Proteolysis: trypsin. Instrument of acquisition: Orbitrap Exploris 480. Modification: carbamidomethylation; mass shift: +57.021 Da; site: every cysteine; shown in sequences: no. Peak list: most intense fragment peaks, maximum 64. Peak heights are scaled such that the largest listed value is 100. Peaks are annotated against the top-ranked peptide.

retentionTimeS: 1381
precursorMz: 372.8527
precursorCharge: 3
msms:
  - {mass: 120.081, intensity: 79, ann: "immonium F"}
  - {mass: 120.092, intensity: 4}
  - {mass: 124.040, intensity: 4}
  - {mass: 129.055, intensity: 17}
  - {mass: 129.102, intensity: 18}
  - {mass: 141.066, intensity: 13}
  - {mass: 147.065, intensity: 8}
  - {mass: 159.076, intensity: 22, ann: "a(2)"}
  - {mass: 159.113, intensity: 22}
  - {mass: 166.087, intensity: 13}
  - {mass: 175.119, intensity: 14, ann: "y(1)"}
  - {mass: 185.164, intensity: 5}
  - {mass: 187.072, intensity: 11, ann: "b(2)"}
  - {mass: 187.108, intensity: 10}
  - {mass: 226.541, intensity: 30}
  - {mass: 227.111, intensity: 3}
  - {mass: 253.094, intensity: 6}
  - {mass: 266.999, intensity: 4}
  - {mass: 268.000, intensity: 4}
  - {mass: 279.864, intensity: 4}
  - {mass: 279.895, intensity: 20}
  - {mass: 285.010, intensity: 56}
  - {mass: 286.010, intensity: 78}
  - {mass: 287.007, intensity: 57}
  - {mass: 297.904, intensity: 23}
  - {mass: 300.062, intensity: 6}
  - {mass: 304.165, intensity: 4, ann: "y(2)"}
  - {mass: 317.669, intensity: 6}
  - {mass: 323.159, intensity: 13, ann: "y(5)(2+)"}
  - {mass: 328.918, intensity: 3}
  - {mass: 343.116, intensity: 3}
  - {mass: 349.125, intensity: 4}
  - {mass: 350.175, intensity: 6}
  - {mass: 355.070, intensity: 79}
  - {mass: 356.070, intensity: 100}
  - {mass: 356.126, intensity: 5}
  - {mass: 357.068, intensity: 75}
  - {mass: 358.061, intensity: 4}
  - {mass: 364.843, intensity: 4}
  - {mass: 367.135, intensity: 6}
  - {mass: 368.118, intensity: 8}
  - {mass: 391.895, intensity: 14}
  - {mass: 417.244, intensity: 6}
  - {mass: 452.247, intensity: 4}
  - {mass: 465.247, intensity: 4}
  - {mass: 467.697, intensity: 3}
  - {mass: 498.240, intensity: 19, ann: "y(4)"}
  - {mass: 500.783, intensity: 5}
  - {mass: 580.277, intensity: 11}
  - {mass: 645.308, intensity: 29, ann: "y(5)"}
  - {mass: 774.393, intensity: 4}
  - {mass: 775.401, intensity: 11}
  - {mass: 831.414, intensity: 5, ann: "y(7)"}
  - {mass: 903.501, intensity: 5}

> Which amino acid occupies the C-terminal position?
Arginine [R].

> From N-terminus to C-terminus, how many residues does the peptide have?
Number of residues: 10.

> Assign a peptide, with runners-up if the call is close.
GEVSVFGHER, probability 0.99

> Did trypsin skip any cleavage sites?
Count: 0.

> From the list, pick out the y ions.
y1, y2, y4, y5 and y7.